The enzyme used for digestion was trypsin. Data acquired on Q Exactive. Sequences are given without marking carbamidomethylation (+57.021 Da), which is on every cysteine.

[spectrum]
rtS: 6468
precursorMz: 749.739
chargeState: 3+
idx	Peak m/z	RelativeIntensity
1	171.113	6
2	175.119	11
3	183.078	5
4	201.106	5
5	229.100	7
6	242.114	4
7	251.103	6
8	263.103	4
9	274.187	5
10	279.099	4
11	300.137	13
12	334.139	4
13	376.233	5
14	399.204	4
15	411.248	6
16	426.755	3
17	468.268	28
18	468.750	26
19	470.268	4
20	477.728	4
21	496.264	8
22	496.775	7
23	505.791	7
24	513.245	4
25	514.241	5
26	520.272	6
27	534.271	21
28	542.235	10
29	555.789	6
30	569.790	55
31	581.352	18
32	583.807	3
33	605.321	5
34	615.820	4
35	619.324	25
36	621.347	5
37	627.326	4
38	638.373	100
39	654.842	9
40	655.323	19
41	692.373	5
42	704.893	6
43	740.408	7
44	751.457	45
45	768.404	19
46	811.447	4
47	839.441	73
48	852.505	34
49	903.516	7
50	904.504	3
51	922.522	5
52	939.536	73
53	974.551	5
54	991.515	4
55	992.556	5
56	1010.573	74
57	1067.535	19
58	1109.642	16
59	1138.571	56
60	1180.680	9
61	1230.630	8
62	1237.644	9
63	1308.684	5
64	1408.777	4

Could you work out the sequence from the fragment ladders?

The 3+ precursor at m/z 749.739 corresponds to a neutral mass of 2246.195 Da.

We read the y series from the C-terminus, starting from water plus a proton (19.018):
y1 175.119: +156.101 = R
y2 274.187: +99.068 = V
y3 411.248: +137.061 = H
y4 468.268: +57.020 = G
y5 581.352: +113.084 = L/I
y6 638.373: +57.021 = G
y7 751.457: +113.084 = L/I
y8 852.505: +101.048 = T
y9 939.536: +87.031 = S
y10 1010.573: +71.037 = A
y11 1109.642: +99.069 = V
y12 1180.680: +71.038 = A
y14 1408.777: +228.097 = perhaps D + L/I, or E + V, or M + P, or N + N (order unknown)
From the last y ion to the whole peptide (MH+): 838.43 = residues left unassigned

Reading from the N-terminal end, the b series starts at a proton (1.007):
b2 263.103: +262.096 = perhaps D + F, or M + M (order unknown)
b3 334.139: +71.036 = A
b5 542.235: +208.096 = perhaps A + H (order unknown)
b6 655.323: +113.088 = L/I
b7 768.404: +113.081 = L/I
b8 839.441: +71.037 = A
b10 1067.535: +228.094 = perhaps D + L/I, or E + V, or M + P, or N + N (order unknown)
b11 1138.571: +71.036 = A
b12 1237.644: +99.073 = V
b13 1308.684: +71.040 = A

That gives (262.096 Da)A(208.096 Da)LLA(228.094 Da)AVASTLGLGHVR; these steps do not settle the rest. Mass does not tell L from I, so L stands for either.

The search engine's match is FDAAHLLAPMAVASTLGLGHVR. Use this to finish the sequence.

- FD: calculated 262.095, observed 262.096
- AH: calculated 208.096, observed 208.096
- PM: calculated 228.093, observed 228.094
Peptide mass: 2246.199 Da (calculated).

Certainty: firm
Fragment ions: 638.373: y6; 1010.573: y10; 839.441: b8; 939.536: y9; 1138.571: b11; 569.790: b11^2; 751.457: y7; 852.505: y8; 468.268: y4; 468.750: b9^2; 619.324: b12^2; 534.271: b10^2; 655.323: b6; 768.404: b7; 1067.535: b10; 581.352: y5; 1109.642: y11; 300.137: internal-APM; 175.119: y1; 542.235: b5; 1237.644: b12; 1180.680: y12; 654.842: b13^2; 740.408: y15^2; 229.100: internal-PM; 505.791: y10^2; 704.893: y14^2; 411.248: y3; 171.113: internal-AV; 376.233: y7^2; 621.347: y6-NH3; 514.241: a5; 992.556: y10-H2O; 274.187: y2; 1308.684: b13; 201.106: internal-PM-CO; 627.326: a6; 470.268: y9^2; 399.204: internal-PMAV; 263.103: b2; 811.447: a8; 1408.777: y14; 334.139: b3; 426.755: y8^2